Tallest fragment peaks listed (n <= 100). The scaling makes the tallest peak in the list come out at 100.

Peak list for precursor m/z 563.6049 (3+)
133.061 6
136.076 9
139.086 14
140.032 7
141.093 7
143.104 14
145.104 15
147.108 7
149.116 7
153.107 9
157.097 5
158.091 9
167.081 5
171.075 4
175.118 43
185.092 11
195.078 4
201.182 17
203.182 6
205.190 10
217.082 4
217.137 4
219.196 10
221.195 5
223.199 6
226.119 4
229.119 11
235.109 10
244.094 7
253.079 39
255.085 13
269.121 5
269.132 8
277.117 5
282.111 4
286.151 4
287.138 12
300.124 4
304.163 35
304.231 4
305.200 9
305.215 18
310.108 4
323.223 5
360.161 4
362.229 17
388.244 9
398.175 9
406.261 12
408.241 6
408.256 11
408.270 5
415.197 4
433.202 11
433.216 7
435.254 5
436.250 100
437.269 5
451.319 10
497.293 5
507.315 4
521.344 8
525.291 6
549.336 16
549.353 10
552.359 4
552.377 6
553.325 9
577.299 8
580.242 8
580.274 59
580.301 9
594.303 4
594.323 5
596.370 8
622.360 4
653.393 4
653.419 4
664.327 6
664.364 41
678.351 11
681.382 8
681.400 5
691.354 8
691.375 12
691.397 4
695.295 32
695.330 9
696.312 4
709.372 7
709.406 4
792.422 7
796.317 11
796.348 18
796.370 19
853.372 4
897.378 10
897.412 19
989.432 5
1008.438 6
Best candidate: (+304.21)-MLDQTTDFEER, firm
Calculated mass: 1687.8030 Da | Error: -6.0 ppm | Matched intensity: 41% | Cleavages seen: 10 of 10 | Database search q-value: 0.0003 | Protein: Calponin-homology (CH) domain-containing protein (SMTN, A0ABI7ZSC8) | Species: Felis catus | Measured neutral mass: 1687.793 Da | Order not shown by the fragments: none
Labelled peaks: 175.118 y1 | 304.163 y2 | 433.202 y3 | 580.274 y4 | 695.295 y5 | 796.348 y6 | 897.378 y7 | 436.250 b1 | 549.336 b2 | 664.364 b3 | 792.422 b4 | 158.091 y1-NH3 | 286.151 y2-H2O | 287.138 y2-NH3 | 415.197 y3-H2O | 1008.438 y8-NH3 | 408.256 a1 | 521.344 a2 | 305.215 intact tag

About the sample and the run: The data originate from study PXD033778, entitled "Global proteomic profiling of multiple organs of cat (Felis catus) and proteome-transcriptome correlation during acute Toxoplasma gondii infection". Sample organism: Felis catus. Protease: trypsin. Tandem mass spectra were obtained on TripleTOF 5600.